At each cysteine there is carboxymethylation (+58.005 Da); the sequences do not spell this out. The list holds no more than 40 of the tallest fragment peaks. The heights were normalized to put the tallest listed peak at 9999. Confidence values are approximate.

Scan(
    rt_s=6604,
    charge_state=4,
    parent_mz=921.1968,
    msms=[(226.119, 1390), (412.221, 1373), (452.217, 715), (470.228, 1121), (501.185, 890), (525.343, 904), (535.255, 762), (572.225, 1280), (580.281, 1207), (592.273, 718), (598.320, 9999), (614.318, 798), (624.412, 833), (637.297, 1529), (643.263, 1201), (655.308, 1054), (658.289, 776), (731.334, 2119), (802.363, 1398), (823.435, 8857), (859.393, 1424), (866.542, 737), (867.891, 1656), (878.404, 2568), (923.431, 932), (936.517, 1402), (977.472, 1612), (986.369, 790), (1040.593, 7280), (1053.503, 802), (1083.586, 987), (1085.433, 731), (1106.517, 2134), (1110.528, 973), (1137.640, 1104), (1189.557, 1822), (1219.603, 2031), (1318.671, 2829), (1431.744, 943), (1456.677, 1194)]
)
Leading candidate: TGDAGPVGPP(+15.99)GPP(+15.99)GPP(+15.99)GPPGPPSGGFDFSFLPQPPQEK (30%)
Neutral mass: 3680.758 Da
Peak assignments: {"226.119": "int PQ", "412.221": "y7++", "452.217": "int PPQE", "535.255": "int PP(+15.99)GPP(+15.99)G", "580.281": "b7-H2O", "598.320": "y5", "637.297": "b8-H2O", "655.308": "b8", "823.435": "y7", "936.517": "y8", "1083.586": "y9", "1189.557": "b14", "1456.677": "b17"}

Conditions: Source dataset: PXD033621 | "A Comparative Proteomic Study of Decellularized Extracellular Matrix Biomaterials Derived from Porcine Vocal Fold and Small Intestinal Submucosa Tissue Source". The sample material stems from Sus scrofa. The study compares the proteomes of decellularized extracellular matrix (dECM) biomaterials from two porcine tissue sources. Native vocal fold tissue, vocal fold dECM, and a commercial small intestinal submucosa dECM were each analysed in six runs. Sample details: material: vocal fold; treatment: decellularized. For digestion, trypsin was used. Mass spectrometer used: Orbitrap Fusion.